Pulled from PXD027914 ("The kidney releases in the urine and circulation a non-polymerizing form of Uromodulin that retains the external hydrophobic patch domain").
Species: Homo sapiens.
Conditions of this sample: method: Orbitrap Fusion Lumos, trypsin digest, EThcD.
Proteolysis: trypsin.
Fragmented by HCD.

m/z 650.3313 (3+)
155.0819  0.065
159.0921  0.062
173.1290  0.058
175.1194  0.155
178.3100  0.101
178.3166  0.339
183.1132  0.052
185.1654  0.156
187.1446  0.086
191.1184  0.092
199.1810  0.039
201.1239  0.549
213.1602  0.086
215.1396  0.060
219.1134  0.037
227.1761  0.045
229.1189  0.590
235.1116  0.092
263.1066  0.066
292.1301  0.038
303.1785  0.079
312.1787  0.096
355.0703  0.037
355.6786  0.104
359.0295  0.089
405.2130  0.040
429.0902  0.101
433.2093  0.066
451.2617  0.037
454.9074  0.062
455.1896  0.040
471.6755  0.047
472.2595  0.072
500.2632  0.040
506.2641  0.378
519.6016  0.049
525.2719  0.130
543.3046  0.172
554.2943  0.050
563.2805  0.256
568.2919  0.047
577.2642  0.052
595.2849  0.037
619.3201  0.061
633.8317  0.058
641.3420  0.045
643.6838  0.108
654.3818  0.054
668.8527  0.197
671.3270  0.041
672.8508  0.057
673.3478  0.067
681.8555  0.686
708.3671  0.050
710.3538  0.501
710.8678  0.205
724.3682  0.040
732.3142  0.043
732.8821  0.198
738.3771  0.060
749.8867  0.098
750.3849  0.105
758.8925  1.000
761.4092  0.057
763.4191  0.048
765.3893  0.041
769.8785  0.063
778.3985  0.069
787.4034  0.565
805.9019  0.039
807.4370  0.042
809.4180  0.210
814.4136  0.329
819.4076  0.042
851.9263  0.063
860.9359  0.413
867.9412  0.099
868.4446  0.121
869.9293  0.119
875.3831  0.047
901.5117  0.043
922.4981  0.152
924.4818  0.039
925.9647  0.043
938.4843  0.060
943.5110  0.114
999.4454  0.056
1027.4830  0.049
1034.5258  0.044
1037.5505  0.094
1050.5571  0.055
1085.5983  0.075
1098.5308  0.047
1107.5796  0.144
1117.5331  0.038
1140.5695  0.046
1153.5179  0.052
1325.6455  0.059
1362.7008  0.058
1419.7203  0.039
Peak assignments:
175.1194 → y1
312.1787 → y2
506.2641 → y4
563.2805 → y5
710.3538 → y6
355.6786 → y6^2+
809.4180 → y7
405.2130 → y7^2+
922.4981 → y8
1050.5571 → y9
1107.5796 → y10
554.2943 → y10^2+
1362.7008 → y13
681.8555 → y13^2+
1419.7203 → y14
758.8925 → y15^2+
787.4034 → y16^2+
525.2719 → y16^3+
860.9359 → y17^2+
229.1189 → b2
433.2093 → b4
1027.4830 → b11
1140.5695 → b12
819.4076 → b17^2+
672.8508 → y13-H2O^2+
673.3478 → y13-NH3^2+
749.8867 → y15-H2O^2+
750.3849 → y15-NH3^2+
778.3985 → y16-H2O^2+
851.9263 → y17-H2O^2+
201.1239 → a2
155.0819 → internal-GP
185.1654 → internal-LV-CO
213.1602 → internal-LV
Best hit: VEFGPGPGTGQLVFGGHHR (99%)
Calculated mass: 1947.9704 Da
Matched intensity: 59%
Cleavages seen: 14 of 18
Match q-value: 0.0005
Organism: Homo sapiens
Measured neutral mass: 1947.972 Da
Peptide ends: one end was not made by the enzyme
Stretches of unproven order: V1-E2, P7-T9, G16-H17